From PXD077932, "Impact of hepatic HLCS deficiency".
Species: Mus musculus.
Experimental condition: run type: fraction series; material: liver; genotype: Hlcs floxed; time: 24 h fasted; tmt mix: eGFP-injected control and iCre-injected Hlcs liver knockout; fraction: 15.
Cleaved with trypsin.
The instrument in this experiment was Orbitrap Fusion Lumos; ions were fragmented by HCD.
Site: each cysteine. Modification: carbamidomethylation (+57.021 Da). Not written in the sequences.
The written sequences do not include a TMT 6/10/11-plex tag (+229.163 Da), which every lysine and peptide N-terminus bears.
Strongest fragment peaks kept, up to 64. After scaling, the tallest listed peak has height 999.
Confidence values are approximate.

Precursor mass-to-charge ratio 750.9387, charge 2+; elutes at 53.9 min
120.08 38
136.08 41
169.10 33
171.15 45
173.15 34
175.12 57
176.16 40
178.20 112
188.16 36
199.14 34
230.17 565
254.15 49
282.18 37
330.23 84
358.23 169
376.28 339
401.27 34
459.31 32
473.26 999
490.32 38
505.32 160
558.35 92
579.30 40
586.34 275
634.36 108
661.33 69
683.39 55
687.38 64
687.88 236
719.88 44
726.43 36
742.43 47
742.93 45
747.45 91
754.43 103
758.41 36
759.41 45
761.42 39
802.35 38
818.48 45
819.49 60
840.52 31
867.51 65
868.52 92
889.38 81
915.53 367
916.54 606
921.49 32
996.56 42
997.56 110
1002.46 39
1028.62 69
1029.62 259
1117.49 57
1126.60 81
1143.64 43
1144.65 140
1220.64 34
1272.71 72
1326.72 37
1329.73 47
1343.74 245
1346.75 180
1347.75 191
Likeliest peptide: QDLPALEEK
Posterior probability: 99%
Modifications: only the fixed ones
Elemental formula: C61[13C]8H115N13[15N]2O21
Calculated mass: 1499.8601 Da
Precursor mass error: +1.8 ppm
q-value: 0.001
From protein: Heat shock 70 kDa protein 4 (Hspa4, Q61316)
Position in protein: 186-194
Species: Mus musculus
Measured neutral mass: 1499.863 Da
Order taken from the database: none
Peak labels: 473.26 [b2]; 230.17 [tag ion]; 915.53 [y6]; 376.28 [y1]; 586.34 [b3]; 358.23 [b1]; 505.32 [y2]; 634.36 [y3]; 754.43 [b5]; 558.35 [a3]; 747.45 [y4]; 330.23 [a1]; 1028.62 [y7]; 867.51 [b6]; 683.39 [b4]; 818.48 [y5]; 1143.64 [y8]; 996.56 [b7]; 282.18 [internal-LPA]; 726.43 [a5]; 169.10 [internal-PA]